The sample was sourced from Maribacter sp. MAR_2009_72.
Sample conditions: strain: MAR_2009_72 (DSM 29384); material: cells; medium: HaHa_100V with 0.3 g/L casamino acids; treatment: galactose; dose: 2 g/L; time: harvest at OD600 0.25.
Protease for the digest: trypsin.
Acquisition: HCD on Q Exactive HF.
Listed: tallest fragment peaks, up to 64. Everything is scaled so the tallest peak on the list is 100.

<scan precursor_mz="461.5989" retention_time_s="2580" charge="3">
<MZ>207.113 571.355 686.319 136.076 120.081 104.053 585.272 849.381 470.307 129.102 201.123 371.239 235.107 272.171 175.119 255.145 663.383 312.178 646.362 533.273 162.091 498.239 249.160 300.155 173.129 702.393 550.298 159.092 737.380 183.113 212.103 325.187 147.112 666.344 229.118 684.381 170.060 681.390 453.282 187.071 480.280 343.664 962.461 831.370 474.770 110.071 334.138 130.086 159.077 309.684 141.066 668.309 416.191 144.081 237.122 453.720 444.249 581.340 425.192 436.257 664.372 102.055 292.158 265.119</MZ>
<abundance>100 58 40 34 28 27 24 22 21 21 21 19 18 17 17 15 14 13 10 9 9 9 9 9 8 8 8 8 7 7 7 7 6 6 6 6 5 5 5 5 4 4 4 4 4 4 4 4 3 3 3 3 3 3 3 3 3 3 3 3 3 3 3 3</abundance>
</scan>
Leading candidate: EVKPNLMTVVPR - confident
Calculated mass: 1381.7752 Da
Explained intensity: 35%
Cleavages seen: 7 of 11
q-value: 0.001
Neutral mass: 1381.775 Da
Order not shown by the fragments: E1-V2, K3-L6
Explained peaks: a1 = 102.055; immonium M = 104.053; y1 = 175.119; a2 = 201.123; b2 = 229.118; y2-17 = 255.145; y2 = 272.171; int. PNL = 325.187; y3 = 371.239; b4-18 = 436.257; y4-17 = 453.282; y4 = 470.307; b5-18 = 550.298; y5 = 571.355; b6-18 = 663.383; b6-17 = 664.372; b6 = 681.390; y6-18 = 684.381; y6 = 702.393
Looks chimeric with: SFADLYTSGEHR/3 at m/z 461.55, with b2 = 235.107; y2 = 312.178; y4 = 498.239; y5 = 585.272; y6 = 686.319; y7 = 849.381; y8 = 962.461